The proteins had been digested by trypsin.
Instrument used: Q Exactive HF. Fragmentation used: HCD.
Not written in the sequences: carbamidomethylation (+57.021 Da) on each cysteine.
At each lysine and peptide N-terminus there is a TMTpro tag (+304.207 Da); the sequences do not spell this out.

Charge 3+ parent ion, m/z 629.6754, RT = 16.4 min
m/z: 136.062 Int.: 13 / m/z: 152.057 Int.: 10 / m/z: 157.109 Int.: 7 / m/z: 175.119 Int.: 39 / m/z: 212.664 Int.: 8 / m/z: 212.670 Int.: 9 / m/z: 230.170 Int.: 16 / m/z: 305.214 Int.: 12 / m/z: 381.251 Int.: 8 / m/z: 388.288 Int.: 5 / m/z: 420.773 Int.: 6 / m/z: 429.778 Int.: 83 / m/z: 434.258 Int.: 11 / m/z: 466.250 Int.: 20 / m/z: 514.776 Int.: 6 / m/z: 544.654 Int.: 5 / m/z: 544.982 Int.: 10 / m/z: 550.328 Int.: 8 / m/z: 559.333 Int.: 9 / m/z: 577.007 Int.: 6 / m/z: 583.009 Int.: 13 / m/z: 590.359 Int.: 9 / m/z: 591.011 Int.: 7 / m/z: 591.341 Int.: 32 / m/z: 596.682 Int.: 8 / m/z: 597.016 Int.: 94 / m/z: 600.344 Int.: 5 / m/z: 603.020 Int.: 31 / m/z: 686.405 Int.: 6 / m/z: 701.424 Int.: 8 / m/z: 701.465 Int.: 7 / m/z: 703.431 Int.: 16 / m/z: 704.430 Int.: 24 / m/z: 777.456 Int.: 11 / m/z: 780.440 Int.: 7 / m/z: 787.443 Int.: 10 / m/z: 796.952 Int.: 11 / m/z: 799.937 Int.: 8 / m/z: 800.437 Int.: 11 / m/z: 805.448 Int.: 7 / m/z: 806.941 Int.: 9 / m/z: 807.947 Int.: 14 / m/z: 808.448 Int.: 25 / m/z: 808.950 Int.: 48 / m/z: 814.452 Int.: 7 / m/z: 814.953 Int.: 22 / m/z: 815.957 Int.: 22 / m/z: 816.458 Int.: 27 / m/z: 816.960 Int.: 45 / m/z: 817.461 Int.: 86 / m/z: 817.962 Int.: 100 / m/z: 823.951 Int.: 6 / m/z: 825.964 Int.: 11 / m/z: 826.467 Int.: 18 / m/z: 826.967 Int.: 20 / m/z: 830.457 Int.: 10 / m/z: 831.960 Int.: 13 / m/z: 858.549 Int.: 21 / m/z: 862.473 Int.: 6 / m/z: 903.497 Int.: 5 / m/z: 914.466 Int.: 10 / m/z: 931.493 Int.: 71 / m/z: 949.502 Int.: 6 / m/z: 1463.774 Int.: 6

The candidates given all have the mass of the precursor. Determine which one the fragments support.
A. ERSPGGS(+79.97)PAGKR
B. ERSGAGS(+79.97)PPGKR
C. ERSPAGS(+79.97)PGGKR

Answer: B
Ion matches (b and y): 3 for A, 8 for B and 3 for C.

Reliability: very strong
Labelled peaks:
- y1, 175.12
- y4(2+), 381.25
- y5, 858.55
- y5(2+), 429.78
- b1, 434.26
- b2, 590.36
- b5, 805.45
- b6, 862.47
- y1-H2O, 157.11
- y10-H3PO4(2+), 600.34
- b5-H2O, 787.44
- b7-H3PO4, 931.49
- b7-H3PO4(2+), 466.25
- b8-H3PO4(2+), 514.78
- a5, 777.46
- precursor-H3PO4(3+), 597.02
- intact tag, 305.21